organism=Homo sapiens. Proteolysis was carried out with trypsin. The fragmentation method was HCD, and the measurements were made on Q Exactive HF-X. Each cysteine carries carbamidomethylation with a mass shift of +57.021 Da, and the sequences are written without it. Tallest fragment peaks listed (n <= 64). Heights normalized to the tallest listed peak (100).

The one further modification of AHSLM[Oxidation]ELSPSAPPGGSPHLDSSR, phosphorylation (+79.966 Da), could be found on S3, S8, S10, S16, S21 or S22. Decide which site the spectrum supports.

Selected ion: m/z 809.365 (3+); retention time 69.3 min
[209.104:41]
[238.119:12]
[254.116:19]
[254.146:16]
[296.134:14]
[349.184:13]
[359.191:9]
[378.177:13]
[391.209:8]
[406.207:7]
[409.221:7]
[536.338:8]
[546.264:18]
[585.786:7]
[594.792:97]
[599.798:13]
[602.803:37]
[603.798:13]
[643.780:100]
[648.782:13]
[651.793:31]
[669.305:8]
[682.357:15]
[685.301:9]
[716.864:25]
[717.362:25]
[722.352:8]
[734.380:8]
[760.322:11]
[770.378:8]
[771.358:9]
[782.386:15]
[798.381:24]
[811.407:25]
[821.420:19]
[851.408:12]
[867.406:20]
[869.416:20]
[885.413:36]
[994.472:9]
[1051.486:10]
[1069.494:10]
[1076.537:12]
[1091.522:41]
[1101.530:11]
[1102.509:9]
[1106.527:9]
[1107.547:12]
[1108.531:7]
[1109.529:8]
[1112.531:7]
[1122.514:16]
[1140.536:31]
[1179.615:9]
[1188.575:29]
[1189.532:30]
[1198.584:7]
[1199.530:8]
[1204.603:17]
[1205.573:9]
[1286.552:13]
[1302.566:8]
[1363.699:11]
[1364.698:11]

Compatible with y_3 at 349.184, y_7^2+ at 406.207 and y_7 at 811.407: S16. Not compatible: S21. Checked against y_12^2+ at 643.780, b_11 at 1140.536 and y_12 at 1286.552: S16 fits, no fit for S10. S16 accounts for y_3 at 349.184, y_7^2+ at 406.207 and y_7 at 811.407, which S22 cannot do. S16 carries the modification: AHSLM[Oxidation]ELSPSAPPGGS[Phospho]PHLDSSR.

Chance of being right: 99%
Fragment matches:
643.780,y_12^2+
594.792,y_12-H3PO4^2+
209.104,b_2
1091.522,y_11-H3PO4
885.413,b_8
1140.536,b_11
1188.575,y_12-H3PO4
811.407,y_7
798.381,b_7
867.406,b_8-H2O
821.420,b_8-CH4SO
546.264,y_11-H3PO4^2+
296.134,b_3
1286.552,y_12
349.184,y_3
1076.537,b_11-CH4SO
1069.494,b_10
1051.486,b_10-H2O
685.301,b_6
994.472,y_10-H3PO4
722.352,y_15-H3PO4^2+
734.380,b_7-CH4SO
391.209,b_4-H2O
406.207,y_7^2+
409.221,b_4